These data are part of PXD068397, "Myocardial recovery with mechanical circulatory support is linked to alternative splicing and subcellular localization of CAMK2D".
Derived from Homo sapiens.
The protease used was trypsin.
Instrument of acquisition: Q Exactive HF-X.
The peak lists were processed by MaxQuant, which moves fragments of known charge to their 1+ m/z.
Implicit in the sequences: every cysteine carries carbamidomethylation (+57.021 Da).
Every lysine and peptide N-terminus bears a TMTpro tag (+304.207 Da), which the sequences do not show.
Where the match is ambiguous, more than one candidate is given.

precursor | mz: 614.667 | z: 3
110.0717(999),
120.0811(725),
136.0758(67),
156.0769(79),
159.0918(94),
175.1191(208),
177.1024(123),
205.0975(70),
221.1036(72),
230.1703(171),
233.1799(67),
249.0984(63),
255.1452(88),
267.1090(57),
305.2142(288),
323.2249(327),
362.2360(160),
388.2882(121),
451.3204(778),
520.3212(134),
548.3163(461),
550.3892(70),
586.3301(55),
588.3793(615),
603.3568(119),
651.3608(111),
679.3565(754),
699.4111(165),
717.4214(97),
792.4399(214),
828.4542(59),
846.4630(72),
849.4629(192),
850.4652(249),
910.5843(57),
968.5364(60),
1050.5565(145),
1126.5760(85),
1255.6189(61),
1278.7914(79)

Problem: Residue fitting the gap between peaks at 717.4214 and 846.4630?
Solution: Subtraction gives 129.0416, which matches the residue mass of glutamate (E) (129.0426).

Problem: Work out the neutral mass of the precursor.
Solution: 1840.979 Da [(m/z − 1.00728) × 3].

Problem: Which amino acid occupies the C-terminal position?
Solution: K, lysine.

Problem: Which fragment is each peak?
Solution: 110.0717 = imm(H), 120.0811 = imm(F), 159.0918 = imm(W), 177.1024 = int(GF-CO), 205.0975 = int(GF), 249.0984 = int(EH-H2O), 267.1090 = int(EH), 305.2142 = whole tag, 362.2360 = b1, 451.3204 = y1, 520.3212 = a2, 548.3163 = b2, 588.3793 = y2, 651.3608 = a3, 679.3565 = b3, 699.4111 = y3-H2O, 717.4214 = y3, 792.4399 = b4, 828.4542 = y4-H2O, 846.4630 = y4, 849.4629 = b5, 1050.5565 = y6

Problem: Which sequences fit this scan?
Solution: GWMIGFEEHK (confidence 99%)

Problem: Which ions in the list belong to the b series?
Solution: b1, b2, b3, b4 and b5.

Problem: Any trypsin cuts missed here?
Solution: Count: 0.